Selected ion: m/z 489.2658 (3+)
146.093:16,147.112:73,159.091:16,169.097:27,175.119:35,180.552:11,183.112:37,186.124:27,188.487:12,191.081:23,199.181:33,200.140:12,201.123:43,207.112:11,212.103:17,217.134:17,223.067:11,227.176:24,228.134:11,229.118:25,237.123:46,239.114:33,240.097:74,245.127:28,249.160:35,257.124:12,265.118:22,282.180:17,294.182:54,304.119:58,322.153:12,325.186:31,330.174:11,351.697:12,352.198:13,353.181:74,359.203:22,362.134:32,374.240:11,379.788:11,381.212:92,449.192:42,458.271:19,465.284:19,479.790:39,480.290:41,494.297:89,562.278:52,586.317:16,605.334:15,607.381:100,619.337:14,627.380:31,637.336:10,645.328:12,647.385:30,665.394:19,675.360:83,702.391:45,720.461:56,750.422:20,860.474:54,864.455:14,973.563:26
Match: IDTYLK[+57.0215]LLNC[+57.0215]R (confidence 0.90)
Modifications: carbamidomethylation on K6 and carbamidomethylation on C10
Molecular formula: C64H108N18O19S
Share of listed intensity explained: 19%
Backbone bonds with an ion: 7 of 10
Precursor neutral mass: 1464.776 Da
Ions assigned: 175.12 (y1), 201.12 (a2), 229.12 (b2), 449.19 (y3), 562.28 (y4), 619.34 (y9²⁺), 637.34 (b10-H2O²⁺), 675.36 (y5), 860.47 (y6), 973.56 (y7)

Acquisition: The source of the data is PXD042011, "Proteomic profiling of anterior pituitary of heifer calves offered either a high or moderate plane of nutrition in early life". Species of origin: Bos taurus. Experimental condition: material: anterior pituitary; time: 21 weeks of age. Digestion of the proteins employed trypsin. Which instrument and fragmentation? Q Exactive HF and HCD.